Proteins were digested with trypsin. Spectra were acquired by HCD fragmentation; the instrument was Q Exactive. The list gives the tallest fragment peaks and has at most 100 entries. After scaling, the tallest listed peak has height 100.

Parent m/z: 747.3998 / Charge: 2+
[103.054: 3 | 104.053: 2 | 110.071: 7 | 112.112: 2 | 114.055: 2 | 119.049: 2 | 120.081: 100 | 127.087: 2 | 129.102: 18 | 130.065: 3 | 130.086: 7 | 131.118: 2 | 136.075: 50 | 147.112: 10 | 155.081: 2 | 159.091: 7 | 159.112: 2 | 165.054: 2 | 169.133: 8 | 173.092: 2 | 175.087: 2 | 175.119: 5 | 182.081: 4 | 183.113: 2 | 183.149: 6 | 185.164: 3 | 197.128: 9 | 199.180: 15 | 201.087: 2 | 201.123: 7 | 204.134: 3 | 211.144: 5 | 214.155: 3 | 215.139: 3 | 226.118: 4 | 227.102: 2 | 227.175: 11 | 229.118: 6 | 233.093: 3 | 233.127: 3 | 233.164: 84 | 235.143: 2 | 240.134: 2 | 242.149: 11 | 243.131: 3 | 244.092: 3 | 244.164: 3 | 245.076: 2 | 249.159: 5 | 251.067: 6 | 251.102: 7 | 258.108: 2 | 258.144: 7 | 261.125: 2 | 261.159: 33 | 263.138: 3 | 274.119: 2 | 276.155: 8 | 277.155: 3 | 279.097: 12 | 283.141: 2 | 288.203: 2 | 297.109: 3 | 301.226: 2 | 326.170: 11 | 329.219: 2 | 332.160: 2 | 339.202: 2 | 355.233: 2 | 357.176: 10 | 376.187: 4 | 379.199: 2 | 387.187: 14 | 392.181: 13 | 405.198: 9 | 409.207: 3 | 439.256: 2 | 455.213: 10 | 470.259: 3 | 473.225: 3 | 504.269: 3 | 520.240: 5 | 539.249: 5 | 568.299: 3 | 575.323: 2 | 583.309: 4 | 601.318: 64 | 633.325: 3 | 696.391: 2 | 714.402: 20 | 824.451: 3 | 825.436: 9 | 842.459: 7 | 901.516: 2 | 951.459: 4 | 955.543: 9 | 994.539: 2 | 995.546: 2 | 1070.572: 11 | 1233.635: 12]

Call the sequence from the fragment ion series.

Precursor (2+) at m/z 747.3998: neutral mass 1492.785 Da.

In the y series, reading runs from the C-terminus and begins at water plus a proton (19.018):
y1 147.112: +128.094 = K
y2 276.155: +129.043 = E
y3 405.198: +129.043 = E
y4 504.269: +99.071 = V
y5 601.318: +97.049 = P
y6 714.402: +113.084 = L/I
y7 842.459: +128.057 = Q
y8 955.543: +113.084 = L/I
y9 1070.572: +115.029 = D
y10 1233.635: +163.063 = Y
Subtracting the last y ion from MH+: 260.16 = a gap that could be F + L/I

b-ion ladder, read starting at the N-terminus, from a single proton (1.007):
b2 261.159: +260.152 = a gap that could be F + L/I
b4 539.249: +278.090 = a gap that could be D + Y, or F + M, or M + M(+15.99)

The steps fix <gap 260.152>YDLQLPVEEK, where a mass stands for residues that they leave open. Read L as L or I.

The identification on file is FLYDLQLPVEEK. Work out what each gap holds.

- FL: calculated 260.152, observed 260.152
The whole peptide comes to 1492.781 Da, against 1492.785 measured.

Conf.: secure
Ions assigned: 120.081 = Imm-F | 233.164 = a2 | 601.318 = y5 | 136.075 = Imm-Y | 261.159 = b2 | 714.402 = y6 | 129.102 = y1-18 | 387.187 = y3-18 | 392.181 = int. LYD | 1233.635 = y10 | 279.097 = int. YD | 326.170 = int. PVE | 242.149 = int. LQ | 1070.572 = y9 | 147.112 = y1 | 455.213 = int. PVEE | 357.176 = int. DLQ | 825.436 = y7-17 | 197.128 = int. PV | 955.543 = y8 | 405.198 = y3 | 276.155 = y2 | 169.133 = int. PV-28 | 201.123 = int. DL-28 | 251.102 = int. YD-28 | 130.086 = y1-17 | 258.144 = y2-18 | 842.459 = y7 | 229.118 = int. DL | 183.149 = int. LP-28 | 249.159 = int. LY-28 | 520.240 = int. YDLQ | 539.249 = b4 | 211.144 = int. LP | 583.309 = y5-18 | 277.155 = int. LY | 470.259 = int. DLQL | 824.451 = y7-18 | 504.269 = y4 | 214.155 = int. LQ-28 | 339.202 = int. QLP | 439.256 = int. LPVE | 355.233 = int. LQL | 696.391 = y6-18